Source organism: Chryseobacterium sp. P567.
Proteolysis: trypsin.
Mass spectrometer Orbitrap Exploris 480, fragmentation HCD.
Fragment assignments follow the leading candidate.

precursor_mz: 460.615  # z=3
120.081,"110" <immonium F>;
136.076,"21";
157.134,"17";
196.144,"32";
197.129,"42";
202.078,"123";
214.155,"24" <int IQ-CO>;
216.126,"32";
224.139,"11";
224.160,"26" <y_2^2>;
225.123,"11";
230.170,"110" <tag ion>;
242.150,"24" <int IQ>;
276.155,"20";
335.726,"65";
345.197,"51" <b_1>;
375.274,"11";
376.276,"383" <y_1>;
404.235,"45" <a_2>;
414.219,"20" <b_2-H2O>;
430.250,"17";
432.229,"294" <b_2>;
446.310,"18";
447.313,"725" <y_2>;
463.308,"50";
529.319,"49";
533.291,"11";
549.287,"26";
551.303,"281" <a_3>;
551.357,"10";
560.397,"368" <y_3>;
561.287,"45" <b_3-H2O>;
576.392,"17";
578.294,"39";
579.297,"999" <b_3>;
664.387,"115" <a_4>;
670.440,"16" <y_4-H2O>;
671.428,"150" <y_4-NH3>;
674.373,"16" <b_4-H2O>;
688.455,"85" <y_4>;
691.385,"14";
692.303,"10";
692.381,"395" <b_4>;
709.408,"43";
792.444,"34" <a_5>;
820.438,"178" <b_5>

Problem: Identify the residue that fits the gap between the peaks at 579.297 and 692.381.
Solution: The observed gap, 113.084, agrees with the residue mass of leucine or isoleucine (L/I), 113.084.

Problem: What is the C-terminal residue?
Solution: K = lysine.

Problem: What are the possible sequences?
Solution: {"[TMT6plex]-DSFIQLAK[TMT6plex]": 0.99}

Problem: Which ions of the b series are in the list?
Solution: b1, b2, b3, b4 and b5.

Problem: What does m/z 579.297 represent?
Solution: Ion b_3 is the peak at m/z 579.297: the first 3 residues (DSF), charge 1+.

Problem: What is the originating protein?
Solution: Branched-chain-amino-acid aminotransferase (EG352_01560, A0A1Z3VZA7, Chryseobacterium indologenes), residues 255 to 262; the same sequence is also encoded elsewhere (other genes: 5).

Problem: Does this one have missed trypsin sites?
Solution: No.